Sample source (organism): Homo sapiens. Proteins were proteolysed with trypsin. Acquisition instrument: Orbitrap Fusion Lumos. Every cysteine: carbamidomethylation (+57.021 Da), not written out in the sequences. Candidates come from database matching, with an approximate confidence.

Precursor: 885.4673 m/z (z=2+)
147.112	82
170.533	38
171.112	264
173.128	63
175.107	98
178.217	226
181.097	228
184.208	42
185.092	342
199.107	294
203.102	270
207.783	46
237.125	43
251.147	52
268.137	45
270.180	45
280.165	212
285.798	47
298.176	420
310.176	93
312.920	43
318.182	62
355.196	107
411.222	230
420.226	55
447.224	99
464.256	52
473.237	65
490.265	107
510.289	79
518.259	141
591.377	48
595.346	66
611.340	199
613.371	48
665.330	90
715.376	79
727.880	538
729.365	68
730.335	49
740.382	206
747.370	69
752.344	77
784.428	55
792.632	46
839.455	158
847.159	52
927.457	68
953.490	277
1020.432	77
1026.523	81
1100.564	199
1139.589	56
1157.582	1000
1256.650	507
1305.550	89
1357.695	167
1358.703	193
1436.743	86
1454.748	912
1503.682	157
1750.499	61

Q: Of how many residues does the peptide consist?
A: Peptide length = 16 residues.

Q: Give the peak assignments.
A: y1 = 147.112 | y2 = 310.176 | y3 = 411.222 | y4 = 510.289 | y5 = 611.340 | y6 = 740.382 | y7 = 839.455 | y8 = 953.490 | y9 = 1100.564 | y10 = 1157.582 | y11 = 1256.650 | y12 = 1357.695 | y13 = 1454.748 | y13 2+ = 727.880 | y14 2+ = 784.428 | b2 = 203.102 | y13-H2O = 1436.743 | b2-H2O = 185.092 | b3-H2O = 298.176 | b6-H2O = 595.346 | a2 = 175.107 | int(PT-CO) = 171.112 | int(PT-H2O) = 181.097 | int(PT) = 199.107 | int(PTVG) = 355.196 | y12 M+1 = 1358.703

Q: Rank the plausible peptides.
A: TTIPTVGFNVETVTYK
Reliability: very strong, 99%

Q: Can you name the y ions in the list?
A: y1, y2, y3, y4, y5, y6, y7, y8, y9, y10, y11, y12, y13 and y14.

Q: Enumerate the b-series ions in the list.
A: b2.

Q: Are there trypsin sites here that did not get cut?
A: Count: 0.

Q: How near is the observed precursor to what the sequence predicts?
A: Calculation gives m/z 885.4696, hence an error of -2.6 ppm.